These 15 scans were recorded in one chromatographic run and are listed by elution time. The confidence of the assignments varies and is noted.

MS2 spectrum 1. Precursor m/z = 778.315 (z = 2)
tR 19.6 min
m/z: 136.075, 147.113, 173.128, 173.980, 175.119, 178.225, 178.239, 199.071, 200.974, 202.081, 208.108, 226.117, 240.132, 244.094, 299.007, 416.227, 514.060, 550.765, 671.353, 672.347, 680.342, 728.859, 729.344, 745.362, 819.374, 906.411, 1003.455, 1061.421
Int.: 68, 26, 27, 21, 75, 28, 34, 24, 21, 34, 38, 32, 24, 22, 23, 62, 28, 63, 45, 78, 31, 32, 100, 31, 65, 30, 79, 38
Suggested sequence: NSSS(+79.97)PPSPSSMNQR
Chance of being right: 0.70
Other contenders: NSS(+79.97)SPPSPSSMNQR [0.15]
Source protein: Interferon regulatory factor 2-binding protein 2 (Irf2bp2, E9Q1P8)
Annotated peaks (first sequence):
175.119 y1
202.081 b2
550.765 y10(2+)
819.374 y7
906.411 y8
1003.455 y9

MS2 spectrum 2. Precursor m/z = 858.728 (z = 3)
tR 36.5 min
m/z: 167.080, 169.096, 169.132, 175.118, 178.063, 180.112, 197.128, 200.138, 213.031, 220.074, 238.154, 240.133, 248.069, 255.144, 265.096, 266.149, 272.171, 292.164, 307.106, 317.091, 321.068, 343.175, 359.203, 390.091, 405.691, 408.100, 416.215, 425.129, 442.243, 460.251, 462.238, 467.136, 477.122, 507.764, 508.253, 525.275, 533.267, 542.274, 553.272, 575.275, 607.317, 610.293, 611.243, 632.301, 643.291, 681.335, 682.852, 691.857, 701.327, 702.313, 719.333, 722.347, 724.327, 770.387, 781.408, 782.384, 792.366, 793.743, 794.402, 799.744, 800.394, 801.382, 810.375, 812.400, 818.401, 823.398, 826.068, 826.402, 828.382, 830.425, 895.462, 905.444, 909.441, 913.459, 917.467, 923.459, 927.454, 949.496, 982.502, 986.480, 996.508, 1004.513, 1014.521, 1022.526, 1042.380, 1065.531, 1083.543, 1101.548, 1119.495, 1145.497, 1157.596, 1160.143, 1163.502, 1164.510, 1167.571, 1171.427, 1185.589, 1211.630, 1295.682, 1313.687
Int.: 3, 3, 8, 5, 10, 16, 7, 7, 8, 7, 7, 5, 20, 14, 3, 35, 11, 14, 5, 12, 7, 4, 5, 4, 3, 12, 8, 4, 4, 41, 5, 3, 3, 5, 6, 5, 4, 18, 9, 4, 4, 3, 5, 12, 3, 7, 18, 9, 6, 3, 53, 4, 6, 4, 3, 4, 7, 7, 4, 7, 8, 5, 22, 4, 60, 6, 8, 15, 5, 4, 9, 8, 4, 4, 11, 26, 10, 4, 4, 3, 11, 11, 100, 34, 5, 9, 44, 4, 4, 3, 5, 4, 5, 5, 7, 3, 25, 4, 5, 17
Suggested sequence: AKTDHGAEIVY(+79.97)KS(+79.97)PVVSGDTSPR
Chance of being right: 0.99
Source protein: Microtubule-associated protein tau (Mapt, P10637)
Annotated peaks:
169.132 int. PV-CO
175.118 y1
197.128 int. PV
200.138 b2
255.144 y2-NH3
272.171 y2
359.203 y3
405.691 b8(2+)
416.215 b4
442.243 y4-H2O
460.251 y4
462.238 b9(2+)
507.764 y10(2+)
525.275 a5
542.274 y11-H3PO4(2+)
553.272 b5
575.275 y5
610.293 b6
632.301 y6
681.335 b7
701.327 y7-H2O
702.313 y7-NH3
719.333 y7
782.384 a8
792.366 b8-H2O
800.394 y8-H2O
801.382 y8-NH3
810.375 b8
818.401 y8
826.068 parent-H3PO4(3+)
826.402 parent-H3PO4(3+) M+1
895.462 a9
905.444 b9-H2O
917.467 y9
923.459 b9
996.508 y10-H2O
1004.513 b10-H2O
1014.521 y10
1022.526 b10
1083.543 y11-H3PO4
1163.502 y11-H2O
1164.510 y11-H2O M+1
1211.630 y12-H3PO4

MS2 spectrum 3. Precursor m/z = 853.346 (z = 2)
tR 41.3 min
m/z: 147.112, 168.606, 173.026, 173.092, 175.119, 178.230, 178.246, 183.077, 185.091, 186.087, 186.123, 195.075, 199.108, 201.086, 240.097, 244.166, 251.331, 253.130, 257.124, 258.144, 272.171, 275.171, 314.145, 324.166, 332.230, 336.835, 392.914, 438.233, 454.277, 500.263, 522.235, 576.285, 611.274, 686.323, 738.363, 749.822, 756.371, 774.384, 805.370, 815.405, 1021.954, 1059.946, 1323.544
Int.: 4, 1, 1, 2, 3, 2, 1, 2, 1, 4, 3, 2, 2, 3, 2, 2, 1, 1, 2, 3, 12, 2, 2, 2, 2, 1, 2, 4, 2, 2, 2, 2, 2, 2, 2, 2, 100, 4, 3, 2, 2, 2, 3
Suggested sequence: unknown

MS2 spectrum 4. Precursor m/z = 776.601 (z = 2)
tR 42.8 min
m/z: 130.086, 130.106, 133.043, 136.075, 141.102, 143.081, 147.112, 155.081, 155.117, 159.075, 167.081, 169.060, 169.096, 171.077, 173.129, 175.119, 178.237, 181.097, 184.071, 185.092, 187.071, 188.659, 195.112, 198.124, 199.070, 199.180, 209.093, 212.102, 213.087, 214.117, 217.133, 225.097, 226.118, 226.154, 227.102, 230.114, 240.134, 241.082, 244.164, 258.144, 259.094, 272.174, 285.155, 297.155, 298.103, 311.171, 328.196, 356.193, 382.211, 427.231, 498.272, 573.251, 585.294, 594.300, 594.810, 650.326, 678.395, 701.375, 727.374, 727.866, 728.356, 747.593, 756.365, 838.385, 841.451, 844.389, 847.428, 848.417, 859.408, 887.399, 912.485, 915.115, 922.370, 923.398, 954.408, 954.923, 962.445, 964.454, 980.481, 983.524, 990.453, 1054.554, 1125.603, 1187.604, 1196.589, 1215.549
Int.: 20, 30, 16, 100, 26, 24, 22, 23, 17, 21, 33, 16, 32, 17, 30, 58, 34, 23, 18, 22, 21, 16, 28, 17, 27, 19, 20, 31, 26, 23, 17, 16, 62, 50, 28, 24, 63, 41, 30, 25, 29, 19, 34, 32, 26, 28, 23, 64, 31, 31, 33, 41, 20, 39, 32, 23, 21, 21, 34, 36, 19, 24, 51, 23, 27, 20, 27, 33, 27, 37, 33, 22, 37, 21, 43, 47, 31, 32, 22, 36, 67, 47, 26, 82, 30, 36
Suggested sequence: unidentified

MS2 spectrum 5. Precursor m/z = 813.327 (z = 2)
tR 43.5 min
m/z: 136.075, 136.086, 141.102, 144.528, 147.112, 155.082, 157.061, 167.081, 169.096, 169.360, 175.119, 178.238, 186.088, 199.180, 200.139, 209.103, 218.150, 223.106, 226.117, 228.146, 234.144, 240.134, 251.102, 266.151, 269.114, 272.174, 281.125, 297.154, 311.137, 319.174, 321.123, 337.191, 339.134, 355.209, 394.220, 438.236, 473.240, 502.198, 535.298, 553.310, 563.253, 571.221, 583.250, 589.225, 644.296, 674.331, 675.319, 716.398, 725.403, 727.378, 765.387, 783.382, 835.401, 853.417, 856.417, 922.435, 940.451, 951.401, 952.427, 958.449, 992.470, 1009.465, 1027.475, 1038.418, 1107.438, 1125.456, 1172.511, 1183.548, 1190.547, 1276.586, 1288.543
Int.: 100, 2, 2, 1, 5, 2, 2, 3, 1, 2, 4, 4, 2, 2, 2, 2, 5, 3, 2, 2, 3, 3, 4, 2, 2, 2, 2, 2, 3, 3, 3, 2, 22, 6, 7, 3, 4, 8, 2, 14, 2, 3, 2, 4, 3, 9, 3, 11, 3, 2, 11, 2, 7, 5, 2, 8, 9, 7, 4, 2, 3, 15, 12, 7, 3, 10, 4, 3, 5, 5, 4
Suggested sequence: no reliable match

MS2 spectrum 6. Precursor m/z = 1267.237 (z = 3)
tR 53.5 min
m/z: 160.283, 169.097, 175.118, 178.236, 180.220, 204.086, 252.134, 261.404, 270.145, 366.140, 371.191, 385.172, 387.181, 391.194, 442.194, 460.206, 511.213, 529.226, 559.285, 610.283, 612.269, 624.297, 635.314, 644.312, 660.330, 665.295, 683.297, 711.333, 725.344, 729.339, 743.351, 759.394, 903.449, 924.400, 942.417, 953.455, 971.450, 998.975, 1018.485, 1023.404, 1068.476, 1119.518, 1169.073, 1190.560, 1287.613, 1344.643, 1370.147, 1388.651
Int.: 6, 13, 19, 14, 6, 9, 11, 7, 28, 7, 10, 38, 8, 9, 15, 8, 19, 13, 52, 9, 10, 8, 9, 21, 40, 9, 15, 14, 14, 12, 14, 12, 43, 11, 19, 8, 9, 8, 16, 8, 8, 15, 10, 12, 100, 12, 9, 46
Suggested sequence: unassigned

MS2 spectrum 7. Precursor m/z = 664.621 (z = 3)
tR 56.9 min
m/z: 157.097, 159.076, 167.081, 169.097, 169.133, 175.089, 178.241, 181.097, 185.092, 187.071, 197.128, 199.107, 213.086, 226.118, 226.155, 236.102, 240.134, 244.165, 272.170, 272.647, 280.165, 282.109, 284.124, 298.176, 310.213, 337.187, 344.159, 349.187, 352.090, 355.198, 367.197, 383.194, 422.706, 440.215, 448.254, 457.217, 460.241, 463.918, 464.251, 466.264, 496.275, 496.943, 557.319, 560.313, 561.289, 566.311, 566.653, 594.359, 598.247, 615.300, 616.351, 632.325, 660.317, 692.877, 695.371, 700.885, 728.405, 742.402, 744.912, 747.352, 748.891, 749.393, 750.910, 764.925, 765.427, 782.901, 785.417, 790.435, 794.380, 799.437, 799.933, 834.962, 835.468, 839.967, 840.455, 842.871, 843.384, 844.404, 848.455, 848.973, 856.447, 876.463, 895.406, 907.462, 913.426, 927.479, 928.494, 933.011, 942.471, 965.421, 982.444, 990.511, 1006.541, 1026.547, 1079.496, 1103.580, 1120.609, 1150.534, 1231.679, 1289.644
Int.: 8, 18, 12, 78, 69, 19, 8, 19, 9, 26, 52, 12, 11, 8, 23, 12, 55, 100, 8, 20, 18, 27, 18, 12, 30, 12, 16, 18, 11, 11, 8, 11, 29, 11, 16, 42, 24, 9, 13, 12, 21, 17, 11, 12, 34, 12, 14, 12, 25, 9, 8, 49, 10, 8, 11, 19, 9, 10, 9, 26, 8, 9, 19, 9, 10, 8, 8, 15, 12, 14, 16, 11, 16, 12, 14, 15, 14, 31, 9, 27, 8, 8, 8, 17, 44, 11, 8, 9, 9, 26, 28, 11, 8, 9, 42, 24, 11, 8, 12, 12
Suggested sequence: none found

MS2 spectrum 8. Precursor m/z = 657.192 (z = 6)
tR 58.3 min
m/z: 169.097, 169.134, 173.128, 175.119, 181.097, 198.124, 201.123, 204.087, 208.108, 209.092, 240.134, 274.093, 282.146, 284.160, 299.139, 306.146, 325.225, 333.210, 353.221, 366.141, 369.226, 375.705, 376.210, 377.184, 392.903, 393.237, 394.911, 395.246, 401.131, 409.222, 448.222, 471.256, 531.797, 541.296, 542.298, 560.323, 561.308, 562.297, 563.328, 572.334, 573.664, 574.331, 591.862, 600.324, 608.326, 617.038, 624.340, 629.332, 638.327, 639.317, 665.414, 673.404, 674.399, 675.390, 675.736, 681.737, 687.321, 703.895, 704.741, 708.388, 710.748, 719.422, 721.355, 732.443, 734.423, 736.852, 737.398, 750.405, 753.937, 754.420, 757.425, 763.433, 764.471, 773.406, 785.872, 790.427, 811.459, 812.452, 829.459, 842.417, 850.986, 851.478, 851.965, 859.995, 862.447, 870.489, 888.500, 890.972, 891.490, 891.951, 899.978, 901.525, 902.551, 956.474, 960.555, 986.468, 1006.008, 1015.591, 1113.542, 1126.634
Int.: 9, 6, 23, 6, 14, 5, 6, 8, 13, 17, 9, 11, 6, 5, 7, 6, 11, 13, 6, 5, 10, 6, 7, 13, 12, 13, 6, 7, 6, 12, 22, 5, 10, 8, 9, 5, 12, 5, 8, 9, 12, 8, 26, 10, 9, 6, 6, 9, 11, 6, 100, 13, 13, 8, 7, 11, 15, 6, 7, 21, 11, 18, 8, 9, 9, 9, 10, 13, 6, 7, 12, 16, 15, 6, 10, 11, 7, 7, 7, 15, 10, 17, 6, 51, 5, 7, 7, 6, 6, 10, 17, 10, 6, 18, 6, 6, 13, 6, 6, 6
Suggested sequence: QPPAALIKPASS(+79.97)PPSQSASPVKPPSPGTPALHVPAKPPR
Chance of being right: 0.55
Other contenders: QPPAALIKPAS(+79.97)SPPSQSASPVKPPSPGTPALHVPAKPPR [0.15]; QPPAALIKPASSPPSQSASPVKPPS(+79.97)PGTPALHVPAKPPR [0.10]; QPPAALIKPASSPPSQSAS(+79.97)PVKPPSPGTPALHVPAKPPR [0.10]; something else [0.10]
Source protein: Caskin-1 (Caskin1, Q6P9K8)
Annotated peaks (first sequence):
169.097 int. PA
175.119 y1
198.124 a2
208.108 b2-H2O
209.092 b2-NH3
240.134 int. PAA
282.146 int. PPS
284.160 int. SPV
306.146 b3-NH3
325.225 int. PVK
333.210 y6(2+)
353.221 int. PAAL
369.226 y3
377.184 b4-NH3
394.911 y11(3+)
395.246 y11(3+) M+1
448.222 b5-NH3
560.323 b6-H2O
561.308 b6-NH3
572.334 b12-H3PO4(2+)
573.664 y17(3+)
591.862 y11(2+)
665.414 y6
673.404 b7-H2O
674.399 b7-NH3
681.737 y20(3+)
710.748 y21(3+)
719.422 y14(2+)
734.423 y22(3+)
753.937 y15-H2O(2+)
754.420 y15-NH3(2+)
763.433 y23(3+)
764.471 y7
811.459 y16(2+)
850.986 y17-H2O(2+)
851.478 y17-NH3(2+)
859.995 y17(2+)
901.525 y8

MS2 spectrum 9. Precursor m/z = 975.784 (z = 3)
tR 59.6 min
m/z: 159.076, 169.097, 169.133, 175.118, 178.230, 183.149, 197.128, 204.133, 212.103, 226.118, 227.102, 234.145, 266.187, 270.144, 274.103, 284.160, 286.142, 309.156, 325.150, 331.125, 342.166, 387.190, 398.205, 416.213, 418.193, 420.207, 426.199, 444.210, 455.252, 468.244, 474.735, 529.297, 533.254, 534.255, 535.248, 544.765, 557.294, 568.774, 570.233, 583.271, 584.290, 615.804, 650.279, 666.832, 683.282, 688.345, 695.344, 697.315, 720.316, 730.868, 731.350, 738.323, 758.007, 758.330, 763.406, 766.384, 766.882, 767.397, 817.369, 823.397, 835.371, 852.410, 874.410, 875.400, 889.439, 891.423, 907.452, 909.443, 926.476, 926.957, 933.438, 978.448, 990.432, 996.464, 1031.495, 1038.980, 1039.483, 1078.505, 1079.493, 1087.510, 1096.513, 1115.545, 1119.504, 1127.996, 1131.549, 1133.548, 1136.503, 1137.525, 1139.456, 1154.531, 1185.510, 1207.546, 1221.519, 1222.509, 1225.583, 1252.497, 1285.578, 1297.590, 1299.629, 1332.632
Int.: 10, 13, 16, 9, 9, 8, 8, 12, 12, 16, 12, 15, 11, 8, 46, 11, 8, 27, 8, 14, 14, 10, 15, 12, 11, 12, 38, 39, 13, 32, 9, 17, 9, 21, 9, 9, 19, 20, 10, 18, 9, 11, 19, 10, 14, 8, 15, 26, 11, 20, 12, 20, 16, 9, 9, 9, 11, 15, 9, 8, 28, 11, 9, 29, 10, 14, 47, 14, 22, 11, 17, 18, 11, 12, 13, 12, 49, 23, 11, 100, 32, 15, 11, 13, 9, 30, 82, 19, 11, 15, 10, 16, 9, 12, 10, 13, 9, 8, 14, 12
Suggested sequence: TSLPQHVM(+15.99)EPPVGAAAAGTSGS(+79.97)SLDSFSK
Chance of being right: 0.55
Other contenders: TSLPQHVM(+15.99)EPPVGAAAAGTSGSS(+79.97)LDSFSK [0.35]; TSLPQHVM(+15.99)EPPVGAAAAGTS(+79.97)GSSLDSFSK [0.05]
Source protein: Proline-rich transmembrane protein 3 (Prrt3, Q6PE13)
Annotated peaks (first sequence):
234.145 y2
284.160 b3-H2O
468.244 y4
568.774 b10(2+)
583.271 y5
666.832 b12(2+)
695.344 b13(2+)
730.868 b14(2+)
738.323 int. PQHVM(+15.99)E
763.406 b7
766.384 b15(2+)
766.882 b15(2+) M+1
852.410 y8-H3PO4
907.452 b19-H2O(2+)
909.443 y9-H3PO4
996.464 y10-H3PO4
1039.483 b9
1119.504 b10-NH3
1154.531 y12-H3PO4
1225.583 y13-H3PO4
1252.497 y12

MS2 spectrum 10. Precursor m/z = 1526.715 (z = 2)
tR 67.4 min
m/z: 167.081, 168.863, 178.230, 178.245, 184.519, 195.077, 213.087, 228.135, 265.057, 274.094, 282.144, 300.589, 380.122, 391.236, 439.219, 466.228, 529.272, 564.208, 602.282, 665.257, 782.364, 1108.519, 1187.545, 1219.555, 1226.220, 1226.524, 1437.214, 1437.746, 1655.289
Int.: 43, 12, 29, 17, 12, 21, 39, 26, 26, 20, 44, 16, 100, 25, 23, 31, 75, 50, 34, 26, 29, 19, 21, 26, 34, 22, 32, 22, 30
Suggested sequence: QVVEYYASQGISPGAPRPSTPAMTPSPS(+79.97)P
Chance of being right: 0.60
Other contenders: something else [0.40]
Annotated peaks:
228.135 b2
265.057 y2-H2O
282.144 y3-H3PO4
380.122 y3
439.219 b4-NH3
466.228 y5-H3PO4
564.208 y5
602.282 b5-NH3
665.257 y6

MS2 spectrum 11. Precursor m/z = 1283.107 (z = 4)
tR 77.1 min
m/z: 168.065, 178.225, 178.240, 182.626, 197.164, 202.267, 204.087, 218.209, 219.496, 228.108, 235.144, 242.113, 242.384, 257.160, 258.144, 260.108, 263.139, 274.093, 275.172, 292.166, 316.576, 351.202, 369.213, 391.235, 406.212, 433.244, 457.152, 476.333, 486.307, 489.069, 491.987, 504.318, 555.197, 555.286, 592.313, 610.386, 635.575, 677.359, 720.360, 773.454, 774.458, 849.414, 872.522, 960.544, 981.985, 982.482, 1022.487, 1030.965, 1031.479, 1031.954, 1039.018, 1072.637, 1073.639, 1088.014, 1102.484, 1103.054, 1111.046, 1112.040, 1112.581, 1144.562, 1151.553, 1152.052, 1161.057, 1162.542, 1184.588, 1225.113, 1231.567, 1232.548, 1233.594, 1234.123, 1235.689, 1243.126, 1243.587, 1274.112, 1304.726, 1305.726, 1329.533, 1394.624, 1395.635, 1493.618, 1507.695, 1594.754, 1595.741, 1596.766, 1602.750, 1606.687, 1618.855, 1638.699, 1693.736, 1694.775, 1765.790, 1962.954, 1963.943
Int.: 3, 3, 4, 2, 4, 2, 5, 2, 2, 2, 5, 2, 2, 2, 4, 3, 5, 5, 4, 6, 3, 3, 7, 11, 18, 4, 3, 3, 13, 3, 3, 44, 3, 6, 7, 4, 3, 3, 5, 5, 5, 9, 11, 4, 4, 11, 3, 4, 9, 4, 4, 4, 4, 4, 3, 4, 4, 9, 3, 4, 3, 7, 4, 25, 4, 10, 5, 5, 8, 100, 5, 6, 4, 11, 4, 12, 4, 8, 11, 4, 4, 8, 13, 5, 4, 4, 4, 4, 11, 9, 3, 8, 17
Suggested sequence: unknown

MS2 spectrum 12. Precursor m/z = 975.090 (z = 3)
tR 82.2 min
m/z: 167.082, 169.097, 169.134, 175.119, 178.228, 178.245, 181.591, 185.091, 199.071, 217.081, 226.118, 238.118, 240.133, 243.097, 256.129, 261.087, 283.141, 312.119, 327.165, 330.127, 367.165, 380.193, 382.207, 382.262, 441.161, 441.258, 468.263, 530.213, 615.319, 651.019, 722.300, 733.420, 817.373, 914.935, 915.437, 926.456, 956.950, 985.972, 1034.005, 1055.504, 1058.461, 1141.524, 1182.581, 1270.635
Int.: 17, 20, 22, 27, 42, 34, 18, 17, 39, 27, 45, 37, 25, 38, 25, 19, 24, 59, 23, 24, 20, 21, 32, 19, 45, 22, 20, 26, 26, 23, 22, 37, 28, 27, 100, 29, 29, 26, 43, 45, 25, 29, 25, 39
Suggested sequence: (+42.01)-AESEAETPGT(+79.97)PGEFESKYFEFHGVR
Chance of being right: 0.40
Other contenders: (+42.01)-AESEAET(+79.97)PGTPGEFESKYFEFHGVR [0.30]; (+42.01)-AESEAETPGTPGEFESKY(+79.97)FEFHGVR [0.05]; something else [0.25]
Annotated peaks (first sequence):
175.119 y1
243.097 b2
312.119 b3-H2O
330.127 b3
441.161 b4-H2O
468.263 y4
530.213 b5
914.935 y15(2+)

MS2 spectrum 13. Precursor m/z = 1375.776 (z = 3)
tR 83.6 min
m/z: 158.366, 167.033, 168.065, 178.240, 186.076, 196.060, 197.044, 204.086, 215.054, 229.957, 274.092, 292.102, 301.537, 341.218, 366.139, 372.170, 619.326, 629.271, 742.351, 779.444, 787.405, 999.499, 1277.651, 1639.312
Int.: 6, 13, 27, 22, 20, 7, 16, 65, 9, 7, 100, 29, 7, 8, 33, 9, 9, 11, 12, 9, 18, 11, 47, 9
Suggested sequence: no peptide assigned

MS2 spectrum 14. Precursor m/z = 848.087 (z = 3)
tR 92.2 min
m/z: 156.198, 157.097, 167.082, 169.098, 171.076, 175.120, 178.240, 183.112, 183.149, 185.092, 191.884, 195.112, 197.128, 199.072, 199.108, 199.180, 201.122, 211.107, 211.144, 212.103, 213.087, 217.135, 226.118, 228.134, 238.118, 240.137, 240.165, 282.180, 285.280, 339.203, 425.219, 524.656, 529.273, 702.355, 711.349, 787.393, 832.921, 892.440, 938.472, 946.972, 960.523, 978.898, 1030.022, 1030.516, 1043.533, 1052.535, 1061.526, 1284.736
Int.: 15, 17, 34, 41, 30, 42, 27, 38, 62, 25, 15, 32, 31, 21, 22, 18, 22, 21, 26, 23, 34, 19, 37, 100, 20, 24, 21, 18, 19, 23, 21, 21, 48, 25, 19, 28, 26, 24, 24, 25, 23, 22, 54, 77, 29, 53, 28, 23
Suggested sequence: not identified

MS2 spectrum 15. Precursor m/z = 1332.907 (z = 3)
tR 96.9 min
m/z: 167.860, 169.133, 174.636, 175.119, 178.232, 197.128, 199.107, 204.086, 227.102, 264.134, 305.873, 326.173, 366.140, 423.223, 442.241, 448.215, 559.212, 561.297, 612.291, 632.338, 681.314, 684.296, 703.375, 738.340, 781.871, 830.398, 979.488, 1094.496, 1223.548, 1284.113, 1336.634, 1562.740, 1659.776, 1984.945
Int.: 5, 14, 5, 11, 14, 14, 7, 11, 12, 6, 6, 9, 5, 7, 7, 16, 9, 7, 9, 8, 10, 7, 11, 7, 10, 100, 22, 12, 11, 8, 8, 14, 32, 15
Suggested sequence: no reliable match

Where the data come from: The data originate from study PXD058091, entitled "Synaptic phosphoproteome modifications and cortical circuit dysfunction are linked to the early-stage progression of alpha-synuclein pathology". Taxonomy: Mus musculus. Digestion was done with trypsin. Acquisition details: instrument Orbitrap Fusion Lumos, fragmentation HCD.